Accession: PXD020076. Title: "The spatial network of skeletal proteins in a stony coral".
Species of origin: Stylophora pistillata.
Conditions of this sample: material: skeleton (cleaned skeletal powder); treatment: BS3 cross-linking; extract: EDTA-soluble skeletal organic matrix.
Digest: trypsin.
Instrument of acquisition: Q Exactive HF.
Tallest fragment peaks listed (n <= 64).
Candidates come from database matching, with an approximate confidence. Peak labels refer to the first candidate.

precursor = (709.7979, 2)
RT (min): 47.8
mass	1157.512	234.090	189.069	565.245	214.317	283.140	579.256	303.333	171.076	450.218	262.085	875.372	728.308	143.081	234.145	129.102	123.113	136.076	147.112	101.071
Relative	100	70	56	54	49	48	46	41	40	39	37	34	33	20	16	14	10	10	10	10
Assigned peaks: {"y1 +K": 147.112, "y2 +S": 234.145, "y4 +SE": 450.218, "y5 +N(deam)": 565.245, "y6 +Y": 728.308, "y7 +F": 875.372, "y10 +PGQ": 1157.512, "y10++": 579.256, "b2 +C(cam)T": 262.085, "y1-H2O": 129.102, "a2": 234.090, "int PGQ": 283.140, "Imm-Q": 101.071, "Imm-Y": 136.076}
Leading candidate: C(cam)TPGQFYN(deam)SESK (99%)
Modifications: carbamidomethylation on C1 and deamidation on N8
Formula: C60H87N15O23S
Monoisotopic mass: 1417.5820 Da
Intensity explained: 71%
Bonds covered: 7 of 11
Taxon: Stylophora pistillata
Observed mass: 1417.581 Da
Order taken from the database: C1-T2, P3-Q5, S9-E10